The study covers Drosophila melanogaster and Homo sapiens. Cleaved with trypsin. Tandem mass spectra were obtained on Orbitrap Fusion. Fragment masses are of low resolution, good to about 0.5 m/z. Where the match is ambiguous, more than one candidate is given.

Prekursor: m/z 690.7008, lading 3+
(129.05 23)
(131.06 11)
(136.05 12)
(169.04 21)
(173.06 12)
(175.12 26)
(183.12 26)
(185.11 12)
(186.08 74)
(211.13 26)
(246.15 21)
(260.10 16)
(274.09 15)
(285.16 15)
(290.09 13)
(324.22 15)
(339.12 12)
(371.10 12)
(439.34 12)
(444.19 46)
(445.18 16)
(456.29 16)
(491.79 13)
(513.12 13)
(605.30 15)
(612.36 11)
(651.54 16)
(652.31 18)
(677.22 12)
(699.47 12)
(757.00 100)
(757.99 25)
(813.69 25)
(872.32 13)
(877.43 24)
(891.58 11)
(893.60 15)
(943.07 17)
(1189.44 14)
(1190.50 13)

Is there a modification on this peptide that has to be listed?
Yes, it bears carbamidomethylation on C4.

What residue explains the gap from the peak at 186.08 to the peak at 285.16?
Between the peaks lies a gap of 99.08, matching valine (V), for which the residue mass is 99.07.

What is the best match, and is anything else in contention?
1) GQVC[Carbamidomethyl]LPIISTENWKPATR (confident)

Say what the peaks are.
b2-NH3 (169.04) | y1 (175.12) | b2 (186.08) | b3 (285.16) | y4 (444.19) | y11^2 (652.31) | y12-H2O^2 (699.47) | y13^2 (757.00) | y14^2 (813.69) | y7 (872.32) | y15^2 (893.60) | y16^2 (943.07) | y10 (1189.44) | y10+i (1190.50)

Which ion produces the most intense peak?
m/z 757.00 = y13^2; the last 13 residues (PIISTENWKPATR), charge 2+.

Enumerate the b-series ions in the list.
b2 and b3.

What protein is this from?
Ubiquitin-conjugating enzyme E2-18 kDa (Ubc10, Q7K738, Drosophila melanogaster), residues 83 to 100.

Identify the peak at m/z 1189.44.
m/z 1189.44 = y10; the last 10 residues (STENWKPATR), charge 1+.